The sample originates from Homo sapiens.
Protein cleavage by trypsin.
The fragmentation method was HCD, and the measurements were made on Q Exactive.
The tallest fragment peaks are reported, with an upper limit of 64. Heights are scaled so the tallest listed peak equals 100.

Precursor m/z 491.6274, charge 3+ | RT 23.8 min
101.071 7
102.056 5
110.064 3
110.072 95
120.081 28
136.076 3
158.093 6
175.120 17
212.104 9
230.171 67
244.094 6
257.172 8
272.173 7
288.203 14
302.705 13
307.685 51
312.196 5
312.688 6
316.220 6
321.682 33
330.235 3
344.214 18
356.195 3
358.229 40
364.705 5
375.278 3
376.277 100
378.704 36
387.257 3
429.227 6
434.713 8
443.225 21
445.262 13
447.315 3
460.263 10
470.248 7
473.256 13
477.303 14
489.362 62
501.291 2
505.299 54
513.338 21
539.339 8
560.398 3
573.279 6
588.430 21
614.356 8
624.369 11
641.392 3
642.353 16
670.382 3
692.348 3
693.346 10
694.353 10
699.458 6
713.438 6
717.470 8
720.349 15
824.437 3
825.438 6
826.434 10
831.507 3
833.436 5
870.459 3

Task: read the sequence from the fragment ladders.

In neutral form, the 3+ precursor at m/z 491.6274 has a mass of 1471.860 Da.

Stepping through the y ions from the C-terminus, beginning from water plus a proton (19.018):
y1 376.277: +357.259 = K(+229.16)
y2 489.362: +113.085 = L/I
y3 588.430: +99.068 = V
y4 717.470: +129.040 = E
From the end of the y ladder to the whole peptide (MH+): 755.40 = a stretch of undetermined residues

b ladder, read from the N-terminal end, beginning with a proton (1.007):
b1 358.229: +357.222 = Q with the terminal +229.16
b2 505.299: +147.070 = F
b3 642.353: +137.054 = H

Joining the ladders at b 642.353 and y 717.470: 114.05 = N

The peptide [TMT6plex]-QFHNEVLK[TMT6plex] is the match, with a theoretical mass of 1471.855 Da. Note that the steps do not separate L from I.

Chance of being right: 99%
Peak labels: Imm-Q (101.07); Imm-E (102.06); Imm-H (110.07); Imm-F (120.08); intact tag (230.17); internal NE (244.09); b3++ (321.68); a1 (330.24); b1 (358.23); y1 (376.28); b4++ (378.70); b5-NH3++ (434.71); b5++ (443.23); a2 (477.30); y2 (489.36); b2 (505.30); y3 (588.43); a3 (614.36); b3 (642.35); y4-H2O (699.46); y4 (717.47)